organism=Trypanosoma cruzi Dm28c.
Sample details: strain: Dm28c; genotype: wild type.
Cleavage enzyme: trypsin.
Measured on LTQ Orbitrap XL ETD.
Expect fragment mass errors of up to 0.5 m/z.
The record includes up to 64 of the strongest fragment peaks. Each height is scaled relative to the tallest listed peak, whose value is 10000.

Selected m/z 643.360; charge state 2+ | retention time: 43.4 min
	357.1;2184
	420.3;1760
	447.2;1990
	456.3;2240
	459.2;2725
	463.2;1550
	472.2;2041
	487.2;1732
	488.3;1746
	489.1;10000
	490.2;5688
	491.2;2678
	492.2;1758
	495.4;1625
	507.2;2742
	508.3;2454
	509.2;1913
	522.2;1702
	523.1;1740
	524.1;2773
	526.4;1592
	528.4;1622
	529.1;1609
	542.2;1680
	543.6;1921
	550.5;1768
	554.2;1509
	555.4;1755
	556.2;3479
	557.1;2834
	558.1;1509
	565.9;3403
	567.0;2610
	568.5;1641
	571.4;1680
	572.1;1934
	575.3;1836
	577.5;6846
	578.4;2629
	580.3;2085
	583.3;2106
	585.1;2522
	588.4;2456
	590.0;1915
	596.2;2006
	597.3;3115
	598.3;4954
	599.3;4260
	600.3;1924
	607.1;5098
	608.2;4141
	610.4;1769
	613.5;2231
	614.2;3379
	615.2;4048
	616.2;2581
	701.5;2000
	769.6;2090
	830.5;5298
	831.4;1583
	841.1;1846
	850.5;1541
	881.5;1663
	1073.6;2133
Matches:
#1 VLSGVELEAVNR: highly likely, 90%
Modified residues: none | Chemical formula: C55H96N16O19 | Share of listed intensity explained: 12% | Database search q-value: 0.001 | Protein match: Hsc70-interacting protein (TCDM_02981, V5BUJ8) | Residues: 3-14 | Taxon: Trypanosoma cruzi | Residues whose order the peaks leave open: V1-L2, S3-G4, A9-R12
Fragment assignments:
- 357.1: b4
- 456.3: b5
- 459.2: y4
- 588.4: y5
- 701.5: y6
- 830.5: y7
- 831.4: y7 13C
- 1073.6: y10